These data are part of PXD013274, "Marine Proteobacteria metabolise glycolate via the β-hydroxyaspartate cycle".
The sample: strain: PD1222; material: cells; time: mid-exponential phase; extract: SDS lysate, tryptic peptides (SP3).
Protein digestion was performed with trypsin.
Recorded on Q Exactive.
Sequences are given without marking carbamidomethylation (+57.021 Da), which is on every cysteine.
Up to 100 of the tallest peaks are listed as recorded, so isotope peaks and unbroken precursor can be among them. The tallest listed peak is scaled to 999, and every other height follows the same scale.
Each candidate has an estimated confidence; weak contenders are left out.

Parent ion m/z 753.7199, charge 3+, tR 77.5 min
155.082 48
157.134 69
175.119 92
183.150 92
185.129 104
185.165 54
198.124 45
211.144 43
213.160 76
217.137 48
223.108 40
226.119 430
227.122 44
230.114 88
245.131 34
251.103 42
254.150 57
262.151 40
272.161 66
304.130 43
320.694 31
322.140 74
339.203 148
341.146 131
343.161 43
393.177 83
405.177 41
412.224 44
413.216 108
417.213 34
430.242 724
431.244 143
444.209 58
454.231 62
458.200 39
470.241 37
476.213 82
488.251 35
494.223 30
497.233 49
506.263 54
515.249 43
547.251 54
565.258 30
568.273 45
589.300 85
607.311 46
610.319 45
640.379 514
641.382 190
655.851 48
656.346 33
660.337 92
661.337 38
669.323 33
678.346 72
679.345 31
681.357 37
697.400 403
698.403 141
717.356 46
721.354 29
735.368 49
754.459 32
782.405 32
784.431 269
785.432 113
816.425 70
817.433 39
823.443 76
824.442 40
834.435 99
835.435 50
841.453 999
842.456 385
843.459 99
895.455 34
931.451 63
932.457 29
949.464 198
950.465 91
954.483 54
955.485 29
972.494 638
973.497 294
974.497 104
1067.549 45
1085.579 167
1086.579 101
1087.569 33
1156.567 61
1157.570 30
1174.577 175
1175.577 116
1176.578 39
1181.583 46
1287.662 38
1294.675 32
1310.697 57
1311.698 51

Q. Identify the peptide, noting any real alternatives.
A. IASYATAGVDPQIMGSGPIPASR
Probability correct: 0.99

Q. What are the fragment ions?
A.
m/z 841.453: y9
m/z 430.242: y4
m/z 972.494: y10
m/z 640.379: y6
m/z 226.119: int. PQ
m/z 697.400: y7
m/z 842.456: y9 13C
m/z 973.497: y10 13C
m/z 784.431: y8
m/z 949.464: b10
m/z 641.382: y6 13C
m/z 1174.577: b12
m/z 1085.579: y11
m/z 339.203: int. PQI
m/z 431.244: y4 13C
m/z 698.403: y7 13C
m/z 341.146: int. DPQ
m/z 1175.577: b12 13C
m/z 785.432: y8 13C
m/z 413.216: y4-NH3
m/z 185.129: b2
m/z 974.497: y10 13C2
m/z 1086.579: y11 13C
m/z 834.435: b9
m/z 843.459: y9 13C2
m/z 660.337: b7-H2O
m/z 183.150: int. PI-CO
m/z 175.119: y1
m/z 950.465: b10 13C
m/z 230.114: int. TAG
m/z 589.300: b6-H2O
m/z 393.177: int. ASYA
m/z 823.443: y9-H2O
m/z 322.140: int. ASY
m/z 678.346: b7
m/z 816.425: b9-H2O
m/z 157.134: a2
m/z 272.161: b3
m/z 931.451: b10-H2O
m/z 454.231: int. DPQI
m/z 1156.567: b12-H2O
m/z 254.150: b3-H2O
m/z 1310.697: y13
m/z 954.483: y10-H2O
m/z 506.263: b5
m/z 1311.698: y13 13C
m/z 835.435: b9 13C
m/z 735.368: b8
m/z 655.851: y13^2
m/z 155.082: int. GP
m/z 217.137: int. IM-CO
m/z 607.311: b6
m/z 717.356: b8-H2O
m/z 198.124: int. PQ-CO
m/z 227.122: int. PQ 13C
m/z 343.161: int. AGVD
m/z 304.130: int. ASY-H2O
m/z 211.144: int. PI
m/z 251.103: int. SY
m/z 824.442: y9-H2O 13C
m/z 223.108: int. SY-CO
m/z 262.151: y2
m/z 817.433: b9-H2O 13C
m/z 1176.578: b12 13C2
m/z 1287.662: b13
m/z 661.337: b7-H2O 13C
m/z 470.241: int. PQIM
m/z 488.251: b5-H2O
m/z 245.131: int. IM
m/z 417.213: b4-H2O
m/z 782.405: y16-H2O^2
m/z 679.345: b7 13C
m/z 320.694: y6^2
m/z 1157.570: b12-H2O 13C
m/z 932.457: b10-H2O 13C
m/z 955.485: y10-H2O 13C

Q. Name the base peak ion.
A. m/z 841.453 is due to y9, that is, the last 9 residues (GSGPIPASR), charge 1+.

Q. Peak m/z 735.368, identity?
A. The peak at m/z 735.368 belongs to b8, i.e. the first 8 residues (IASYATAG), charge 1+.